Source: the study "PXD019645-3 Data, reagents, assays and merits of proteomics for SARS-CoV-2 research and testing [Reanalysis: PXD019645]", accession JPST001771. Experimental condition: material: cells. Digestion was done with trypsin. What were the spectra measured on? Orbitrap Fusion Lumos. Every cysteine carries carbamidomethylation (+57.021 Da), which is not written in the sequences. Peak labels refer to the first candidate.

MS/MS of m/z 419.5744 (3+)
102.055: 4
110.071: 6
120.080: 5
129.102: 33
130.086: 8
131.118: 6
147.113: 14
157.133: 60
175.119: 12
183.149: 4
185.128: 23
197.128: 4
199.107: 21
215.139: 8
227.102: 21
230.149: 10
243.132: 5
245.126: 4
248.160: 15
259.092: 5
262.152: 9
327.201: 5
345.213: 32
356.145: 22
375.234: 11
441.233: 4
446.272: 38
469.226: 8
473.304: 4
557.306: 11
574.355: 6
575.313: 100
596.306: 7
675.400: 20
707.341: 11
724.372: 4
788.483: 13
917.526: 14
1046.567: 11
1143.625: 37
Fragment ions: 1143.625 (y10) | 129.102 (y1-H2O) | 345.213 (y3) | 356.145 (int. PEE) | 675.400 (y6) | 248.160 (y2) | 917.526 (y8) | 147.113 (y1) | 788.483 (y7) | 1046.567 (y9) | 230.149 (y2-H2O) | 469.226 (b4) | 130.086 (y1-NH3) | 574.355 (y5) | 327.201 (y3-H2O) | 441.233 (a4) | 183.149 (a2) | 473.304 (y4) | 102.055 (immonium E)
Best candidate: LPEEITTKPTK (prob. 0.99)
Formula: C56H97N13O19
Calculated mass: 1255.7024 Da
Precursor error: -0.8 ppm
Bond coverage: 10 of 10
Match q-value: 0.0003
Measured neutral mass: 1255.701 Da
Residues whose order the peaks leave open: none